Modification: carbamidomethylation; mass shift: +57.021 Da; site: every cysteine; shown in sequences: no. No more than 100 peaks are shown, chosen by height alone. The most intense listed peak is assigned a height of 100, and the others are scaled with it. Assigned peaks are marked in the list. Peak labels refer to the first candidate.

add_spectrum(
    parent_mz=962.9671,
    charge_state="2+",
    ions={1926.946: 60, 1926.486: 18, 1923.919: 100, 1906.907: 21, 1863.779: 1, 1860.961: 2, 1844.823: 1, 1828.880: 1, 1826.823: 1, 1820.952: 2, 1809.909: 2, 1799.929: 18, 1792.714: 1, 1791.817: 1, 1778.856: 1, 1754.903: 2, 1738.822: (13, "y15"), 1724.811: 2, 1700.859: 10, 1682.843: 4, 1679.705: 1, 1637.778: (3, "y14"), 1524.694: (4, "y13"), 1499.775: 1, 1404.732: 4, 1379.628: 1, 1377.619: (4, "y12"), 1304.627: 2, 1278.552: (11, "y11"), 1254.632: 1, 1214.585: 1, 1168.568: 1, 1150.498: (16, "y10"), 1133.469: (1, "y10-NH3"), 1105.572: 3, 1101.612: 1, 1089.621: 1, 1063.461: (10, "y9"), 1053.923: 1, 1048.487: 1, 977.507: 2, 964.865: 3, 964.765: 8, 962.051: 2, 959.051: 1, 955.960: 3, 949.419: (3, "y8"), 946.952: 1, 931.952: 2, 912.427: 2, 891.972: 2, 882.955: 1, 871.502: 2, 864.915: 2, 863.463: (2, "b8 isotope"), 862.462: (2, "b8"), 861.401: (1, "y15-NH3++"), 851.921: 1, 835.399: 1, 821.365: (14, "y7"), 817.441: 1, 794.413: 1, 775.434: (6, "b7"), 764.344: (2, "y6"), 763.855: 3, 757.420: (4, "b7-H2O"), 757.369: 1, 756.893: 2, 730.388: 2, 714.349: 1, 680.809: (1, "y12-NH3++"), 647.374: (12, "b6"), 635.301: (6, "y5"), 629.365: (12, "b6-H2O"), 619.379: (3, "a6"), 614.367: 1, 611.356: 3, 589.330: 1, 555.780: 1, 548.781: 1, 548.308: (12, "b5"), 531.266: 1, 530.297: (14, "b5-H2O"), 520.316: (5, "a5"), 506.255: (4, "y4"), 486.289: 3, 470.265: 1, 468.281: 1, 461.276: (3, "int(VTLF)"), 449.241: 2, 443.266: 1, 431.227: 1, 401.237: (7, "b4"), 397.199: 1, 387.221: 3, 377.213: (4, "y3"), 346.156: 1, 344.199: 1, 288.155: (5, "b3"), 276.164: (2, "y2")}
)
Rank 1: SVTLFVQSNQGEEETTR
How sure: 99%
Elemental formula: C80H129N23O32 | Calculated monoisotopic mass: 1923.9174 Da | Error: +1.2 ppm | Bond coverage: 14 of 16 | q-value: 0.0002 | Taxon: Mus musculus | Measured neutral mass: 1923.920 Da | Residues whose order the peaks leave open: S1-V2, T16-R17

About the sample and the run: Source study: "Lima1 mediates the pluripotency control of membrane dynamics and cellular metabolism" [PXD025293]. Biological source: Mus musculus. Sample conditions: treatment: proximity-dependent biotinylation of Lima1 interactors; extract: anti-biotin antibody enrichment of biotinylated peptides. The enzyme used for digestion was trypsin. Measurements were performed with timsTOF Pro as the instrument. Where isotope peaks gave a fragment's charge, it was converted to its singly charged m/z.